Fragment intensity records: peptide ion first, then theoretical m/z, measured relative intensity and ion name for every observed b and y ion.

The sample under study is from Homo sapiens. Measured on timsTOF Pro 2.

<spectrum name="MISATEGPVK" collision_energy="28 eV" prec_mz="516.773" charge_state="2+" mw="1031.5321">
<mz>400.2554 529.2980 630.3457 701.3828 788.4149 901.4989</mz>
<intensity>26 33 66 36 100 34</intensity>
<label>"y4" "y5" "y6" "y7" "y8" "y9"</label>
</spectrum>

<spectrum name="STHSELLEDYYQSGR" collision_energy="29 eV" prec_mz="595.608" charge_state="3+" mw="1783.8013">
<mz>232.1404 319.1725 413.1779 447.2310 542.2205 588.2644 610.2944 655.3046 768.3887 773.3577 888.3846 897.4312 1012.4582 1017.4272 1175.5215 1338.5848</mz>
<intensity>65 44 44 90 49 16 100 33 39 49 34 96 43 27 4 34</intensity>
<label>"y2" "y3" "b4" "y4" "b5" "b10++" "y5" "b6" "b7" "y6" "y7" "b8" "b9" "y8" "b10" "b11"</label>
</spectrum>

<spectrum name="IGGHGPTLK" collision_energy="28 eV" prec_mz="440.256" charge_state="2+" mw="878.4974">
<mz>458.2973 515.3188 620.3151 652.3777 766.4206</mz>
<intensity>33 100 47 63 70</intensity>
<label>"y4" "y5" "b7" "y6" "y8"</label>
</spectrum>

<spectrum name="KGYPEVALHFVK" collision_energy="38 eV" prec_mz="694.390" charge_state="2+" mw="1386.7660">
<mz>393.2496 530.3085 575.2824 643.3926 674.3508 714.4297 745.3879 858.4720 942.5407 995.5309 1039.5935 1202.6569 1259.6783</mz>
<intensity>57 20 42 100 49 27 33 40 44 44 32 47 70</intensity>
<label>"y3" "y4" "b5" "y5" "b6" "y6" "b7" "b8" "y8" "b9" "y9" "y10" "y11"</label>
</spectrum>

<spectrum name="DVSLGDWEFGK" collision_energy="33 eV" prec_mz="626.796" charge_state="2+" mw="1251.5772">
<mz>302.1347 351.2027 587.2672 666.3246 781.3515 838.3730 951.4570 1038.4891 1049.4574</mz>
<intensity>44 47 33 46 41 100 68 34 39</intensity>
<label>"b3" "y3" "b6" "y5" "y6" "y7" "y8" "y9" "b9"</label>
</spectrum>

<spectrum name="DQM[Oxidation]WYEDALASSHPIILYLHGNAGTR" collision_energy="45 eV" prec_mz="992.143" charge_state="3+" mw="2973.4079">
<mz>333.1881 391.1282 518.2681 575.2896 577.2075 712.9041 740.2708 781.4335 825.4326 868.4656 869.3134 903.9841 937.4249 960.5261 988.4959 993.9669 996.0447 1053.5582 1118.0795 1168.4615 1199.6111 1200.5701 1214.6641 1239.4987 1292.6508 1321.6208 1366.1685 1400.6554 1424.8009</mz>
<intensity>53 66 13 33 76 64 46 53 70 28 34 44 46 64 62 10 42 34 35 39 55 58 39 28 48 100 63 13 38</intensity>
<label>"y3" "b3" "y5" "y6" "b4" "y13++" "b5" "y14++" "y8" "y16++" "b6" "y17++" "b16++" "y18++" "y9" "b17++" "y19++" "y20++" "y21++" "b9" "y22++" "b20++" "y11" "b10" "y23++" "b23++" "y24++" "b25++" "y13"</label>
</spectrum>

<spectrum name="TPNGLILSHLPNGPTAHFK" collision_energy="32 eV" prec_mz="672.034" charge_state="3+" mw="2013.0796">
<mz>370.1721 467.2613 483.2562 484.7511 629.3511 653.3386 822.9647 860.9601 908.4968 968.4948</mz>
<intensity>34 45 54 57 45 49 100 33 36 48</intensity>
<label>"b4" "b9++" "b5" "y9++" "b12++" "y12++" "y15++" "b17++" "y17++" "y9"</label>
</spectrum>

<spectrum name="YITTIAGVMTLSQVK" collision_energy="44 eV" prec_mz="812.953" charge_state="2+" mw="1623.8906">
<mz>246.1812 277.1547 461.2718 479.2500 663.3712 675.4036 806.4440 905.5125 962.5339 1033.5710 1146.6552 1247.7028 1348.7505</mz>
<intensity>28 32 40 31 24 31 47 26 50 100 15 21 31</intensity>
<label>"y2" "b2" "y4" "b4" "b6" "y6" "y7" "y8" "y9" "y10" "y11" "y12" "y13"</label>
</spectrum>

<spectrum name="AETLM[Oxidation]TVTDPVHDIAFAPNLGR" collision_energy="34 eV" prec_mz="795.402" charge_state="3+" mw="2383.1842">
<mz>302.1347 556.3202 562.2542 605.8200 627.3573 713.8296 761.3940 762.3702 770.3716 774.4257 805.8901 811.9179 845.4628 879.4244 911.9760 958.5469 985.4937 1042.0356 1210.6327 1406.7539</mz>
<intensity>47 50 28 36 31 36 36 39 15 72 100 62 15 54 62 27 21 4 36 11</intensity>
<label>"b3" "y5" "b5" "y11++" "y6" "b13++" "y14++" "b7" "b14++" "y7" "b15++" "y15++" "y8" "b16++" "y17++" "y9" "y18++" "y19++" "y11" "y13"</label>
</spectrum>

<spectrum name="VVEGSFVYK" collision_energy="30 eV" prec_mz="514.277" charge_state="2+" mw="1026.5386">
<mz>310.1761 409.2445 556.3130 619.3086 643.3450 700.3665 829.4091 928.4775</mz>
<intensity>52 51 48 56 56 49 100 40</intensity>
<label>"y2" "y3" "y4" "b6" "y5" "y6" "y7" "y8"</label>
</spectrum>

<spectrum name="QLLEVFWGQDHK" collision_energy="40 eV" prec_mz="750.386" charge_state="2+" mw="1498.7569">
<mz>584.2787 770.3580 917.4265 1145.5375 1258.6215</mz>
<intensity>100 58 52 47 52</intensity>
<label>"y5" "y6" "y7" "y9" "y10"</label>
</spectrum>

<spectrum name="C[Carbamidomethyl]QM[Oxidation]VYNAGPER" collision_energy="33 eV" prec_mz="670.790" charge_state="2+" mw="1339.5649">
<mz>436.1319 535.2003 806.3792 883.3437 905.4476</mz>
<intensity>100 79 58 55 74</intensity>
<label>"b3" "b4" "y7" "b7" "y8"</label>
</spectrum>

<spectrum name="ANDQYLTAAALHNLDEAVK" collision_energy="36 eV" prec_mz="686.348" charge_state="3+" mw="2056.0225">
<mz>301.1143 317.2183 592.2361 626.3383 676.8621 692.3362 733.4041 788.4149 814.9358 925.4738 936.4785 1038.5579 1180.6321 1251.6692 1352.7168</mz>
<intensity>34 50 72 100 72 62 73 18 73 25 67 41 45 57 68</intensity>
<label>"b3" "y3" "b5" "y12++" "y13++" "b13++" "y14++" "y7" "y15++" "y8" "y17++" "y9" "y11" "y12" "y13"</label>
</spectrum>

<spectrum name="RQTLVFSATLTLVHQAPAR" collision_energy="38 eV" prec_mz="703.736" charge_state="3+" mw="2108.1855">
<mz>285.1670 343.2088 389.7196 414.2459 416.7374 446.2616 496.7854 499.2987 502.7798 542.3045 553.3275 598.3671 603.8513 609.8457 639.3699 679.3635 745.4355 778.4318 784.4514 832.4676 848.4807 883.9992 891.5159 903.5047 932.5256 992.5636 1004.5524 1105.6477 1117.6365 1206.6953 1218.6841 1331.7682 1430.8365</mz>
<intensity>34 42 41 36 86 19 58 44 78 71 13 46 46 31 50 100 49 60 64 46 52 45 43 28 57 29 55 30 37 28 56 6 44</intensity>
<label>"b2" "y3" "y7++" "y4" "b7++" "y8++" "y9++" "b4" "b9++" "y5" "y10++" "b5" "y11++" "b11++" "y12++" "y6" "b6" "y7" "b14++" "b7" "b15++" "b16++" "y8" "b8" "b17++" "y9" "b9" "y10" "b10" "y11" "b11" "b12" "b13"</label>
</spectrum>